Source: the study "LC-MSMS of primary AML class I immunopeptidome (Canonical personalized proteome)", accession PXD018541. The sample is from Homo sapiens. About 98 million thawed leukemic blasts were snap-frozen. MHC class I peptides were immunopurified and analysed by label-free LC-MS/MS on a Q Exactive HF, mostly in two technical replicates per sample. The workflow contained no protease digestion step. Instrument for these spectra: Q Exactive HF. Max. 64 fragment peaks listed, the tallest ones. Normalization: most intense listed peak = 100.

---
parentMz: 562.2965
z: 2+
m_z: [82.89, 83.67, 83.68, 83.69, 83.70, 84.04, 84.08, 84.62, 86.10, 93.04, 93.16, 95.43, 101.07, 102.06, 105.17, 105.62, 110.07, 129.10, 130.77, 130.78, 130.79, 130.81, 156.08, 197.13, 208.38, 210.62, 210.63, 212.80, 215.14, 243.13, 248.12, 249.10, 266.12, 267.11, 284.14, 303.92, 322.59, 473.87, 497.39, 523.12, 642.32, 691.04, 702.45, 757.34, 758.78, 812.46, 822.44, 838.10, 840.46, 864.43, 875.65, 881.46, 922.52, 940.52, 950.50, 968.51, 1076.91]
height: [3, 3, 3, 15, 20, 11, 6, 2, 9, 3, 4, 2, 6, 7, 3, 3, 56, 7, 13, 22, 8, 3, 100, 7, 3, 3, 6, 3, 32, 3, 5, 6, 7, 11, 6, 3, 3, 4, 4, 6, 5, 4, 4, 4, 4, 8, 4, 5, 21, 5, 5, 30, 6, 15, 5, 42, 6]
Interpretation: EINERVVQH (confident)
Elemental formula: C47H78N16O16
Calculated monoisotopic mass: 1122.5782 Da
Precursor mass error: +0.2 ppm
Explained intensity: 64%
Bond coverage: 4 of 8
Taxon: Homo sapiens
Order not shown by the fragments: E1-I2, N3-R5
Peak labels: 156.08 is y1+ +H; 284.14 is y2+ +Q; 881.46 is y7+; 243.13 is b2+ +EI; 642.32 is b5+ +NER; 840.46 is b7+ +VV; 968.51 is b8+ +Q; 266.12 is y2-H2O+; 267.11 is y2-NH3+; 864.43 is y7-NH3+; 822.44 is b7-H2O+; 102.06 is a1+; 215.14 is a2+; 812.46 is a7+; 940.52 is a8+; 84.04 is imm(E-H2O); 86.10 is imm(L/I); 101.07 is imm(Q); 110.07 is imm(H)